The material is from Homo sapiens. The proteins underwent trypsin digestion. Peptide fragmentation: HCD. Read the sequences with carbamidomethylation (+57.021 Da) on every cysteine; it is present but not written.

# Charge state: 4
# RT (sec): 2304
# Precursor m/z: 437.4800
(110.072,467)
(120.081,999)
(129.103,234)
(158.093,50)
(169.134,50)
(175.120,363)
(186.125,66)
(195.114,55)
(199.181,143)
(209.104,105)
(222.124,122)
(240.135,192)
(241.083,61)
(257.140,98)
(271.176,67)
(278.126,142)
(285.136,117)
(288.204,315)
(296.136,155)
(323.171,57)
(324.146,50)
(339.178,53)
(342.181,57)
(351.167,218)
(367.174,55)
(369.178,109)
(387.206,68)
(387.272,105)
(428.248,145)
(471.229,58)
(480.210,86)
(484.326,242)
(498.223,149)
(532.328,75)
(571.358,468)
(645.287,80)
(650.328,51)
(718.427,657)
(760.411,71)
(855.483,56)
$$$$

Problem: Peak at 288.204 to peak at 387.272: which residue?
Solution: The match is valine (V): gap 99.068, residue mass 99.068.

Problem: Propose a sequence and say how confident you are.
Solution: EKEEFASAHFSPVLR 90%

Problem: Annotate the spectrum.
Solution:
| m/z | ion |
|---|---|
| 110.072 | H immonium |
| 120.081 | F immonium |
| 158.093 | y1-NH3 |
| 175.120 | y1 |
| 209.104 | int(AH) |
| 240.135 | b2-H2O |
| 257.140 | int(HF-CO) |
| 271.176 | y2-NH3 |
| 278.126 | int(SAH-H2O) |
| 285.136 | int(HF) |
| 288.204 | y2 |
| 296.136 | int(SAH) |
| 367.174 | int(ASAH) |
| 369.178 | b3-H2O |
| 387.272 | y3 |
| 428.248 | y7 2+ |
| 484.326 | y4 |
| 498.223 | b4-H2O |
| 571.358 | y5 |
| 645.287 | b5-H2O |
| 718.427 | y6 |
| 855.483 | y7 |

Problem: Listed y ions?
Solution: y1, y2, y3, y4, y5, y6 and y7.